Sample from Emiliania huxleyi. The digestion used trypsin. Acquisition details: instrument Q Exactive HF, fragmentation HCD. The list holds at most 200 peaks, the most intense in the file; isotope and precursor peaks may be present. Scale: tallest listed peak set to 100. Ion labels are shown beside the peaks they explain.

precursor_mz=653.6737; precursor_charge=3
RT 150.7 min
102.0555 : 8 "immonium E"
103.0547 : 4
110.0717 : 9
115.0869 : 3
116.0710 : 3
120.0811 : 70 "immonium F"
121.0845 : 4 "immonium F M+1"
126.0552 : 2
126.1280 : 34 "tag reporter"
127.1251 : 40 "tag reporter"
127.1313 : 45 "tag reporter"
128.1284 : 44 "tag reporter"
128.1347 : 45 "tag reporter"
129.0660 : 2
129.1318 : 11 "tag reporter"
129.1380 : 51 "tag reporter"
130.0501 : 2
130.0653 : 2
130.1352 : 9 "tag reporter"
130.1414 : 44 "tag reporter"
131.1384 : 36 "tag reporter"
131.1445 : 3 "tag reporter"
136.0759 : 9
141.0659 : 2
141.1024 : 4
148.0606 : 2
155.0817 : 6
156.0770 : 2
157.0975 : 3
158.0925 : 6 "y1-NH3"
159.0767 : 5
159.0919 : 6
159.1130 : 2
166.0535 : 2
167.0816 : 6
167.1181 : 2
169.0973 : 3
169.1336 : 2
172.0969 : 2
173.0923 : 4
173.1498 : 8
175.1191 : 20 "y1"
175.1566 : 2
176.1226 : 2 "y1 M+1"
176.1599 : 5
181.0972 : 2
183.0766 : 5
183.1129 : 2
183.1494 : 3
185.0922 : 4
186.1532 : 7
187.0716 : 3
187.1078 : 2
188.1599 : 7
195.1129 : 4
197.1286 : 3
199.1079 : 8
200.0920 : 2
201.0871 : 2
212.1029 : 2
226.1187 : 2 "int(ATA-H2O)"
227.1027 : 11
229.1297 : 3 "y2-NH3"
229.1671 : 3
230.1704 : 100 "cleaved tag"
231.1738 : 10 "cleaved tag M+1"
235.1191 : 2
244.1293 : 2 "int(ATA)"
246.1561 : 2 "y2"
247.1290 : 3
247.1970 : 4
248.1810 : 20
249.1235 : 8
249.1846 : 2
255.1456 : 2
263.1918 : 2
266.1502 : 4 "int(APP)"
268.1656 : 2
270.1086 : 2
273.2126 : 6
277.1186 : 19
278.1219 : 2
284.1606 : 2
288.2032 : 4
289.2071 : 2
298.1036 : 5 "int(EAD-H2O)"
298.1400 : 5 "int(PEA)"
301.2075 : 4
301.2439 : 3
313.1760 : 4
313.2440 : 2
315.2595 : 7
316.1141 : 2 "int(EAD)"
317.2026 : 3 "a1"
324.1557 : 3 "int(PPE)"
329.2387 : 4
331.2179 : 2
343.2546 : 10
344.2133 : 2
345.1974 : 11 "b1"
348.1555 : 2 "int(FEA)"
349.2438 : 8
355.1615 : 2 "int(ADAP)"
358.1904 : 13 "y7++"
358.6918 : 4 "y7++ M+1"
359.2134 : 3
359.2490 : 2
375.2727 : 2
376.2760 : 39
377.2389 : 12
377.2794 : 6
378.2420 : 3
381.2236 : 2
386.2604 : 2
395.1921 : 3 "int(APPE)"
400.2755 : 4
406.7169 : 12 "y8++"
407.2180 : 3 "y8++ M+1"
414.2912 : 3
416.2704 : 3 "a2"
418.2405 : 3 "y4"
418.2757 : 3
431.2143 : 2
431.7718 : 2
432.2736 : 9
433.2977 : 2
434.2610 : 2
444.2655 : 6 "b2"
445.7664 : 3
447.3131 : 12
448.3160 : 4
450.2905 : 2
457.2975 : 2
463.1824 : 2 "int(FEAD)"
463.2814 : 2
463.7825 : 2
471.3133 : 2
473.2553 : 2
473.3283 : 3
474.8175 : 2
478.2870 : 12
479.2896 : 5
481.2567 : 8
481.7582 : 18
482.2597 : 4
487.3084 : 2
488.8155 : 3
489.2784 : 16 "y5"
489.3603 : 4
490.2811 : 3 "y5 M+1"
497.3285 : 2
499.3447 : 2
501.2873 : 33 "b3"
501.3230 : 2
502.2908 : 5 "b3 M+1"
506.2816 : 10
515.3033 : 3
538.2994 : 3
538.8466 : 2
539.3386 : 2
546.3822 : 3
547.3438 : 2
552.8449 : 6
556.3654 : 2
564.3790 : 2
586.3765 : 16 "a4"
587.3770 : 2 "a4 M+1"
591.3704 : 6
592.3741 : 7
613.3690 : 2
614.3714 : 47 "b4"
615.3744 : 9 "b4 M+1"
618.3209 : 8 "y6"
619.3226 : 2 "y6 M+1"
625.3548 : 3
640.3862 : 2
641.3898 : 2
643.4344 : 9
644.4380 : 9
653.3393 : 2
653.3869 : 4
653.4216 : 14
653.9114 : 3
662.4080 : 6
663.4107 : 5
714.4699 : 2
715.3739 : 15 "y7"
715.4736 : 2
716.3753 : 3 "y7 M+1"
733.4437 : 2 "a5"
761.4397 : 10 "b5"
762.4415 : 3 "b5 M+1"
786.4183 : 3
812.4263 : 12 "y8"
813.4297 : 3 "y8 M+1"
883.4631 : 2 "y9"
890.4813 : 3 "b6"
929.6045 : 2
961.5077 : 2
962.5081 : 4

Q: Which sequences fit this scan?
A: {"[TMT6plex]-DVGIFEADAPPEATAAR": "firm"}
Likely co-fragmented peptide: [TMT6plex]-FTLAPVAK[TMT6plex]/2 at m/z 652.92, with 376.2760: y1; 447.3131: y2; 478.2870: b2; 546.3822: y3; 591.3704: b3; 643.4344: y4; 662.4080: b4; 714.4699: y5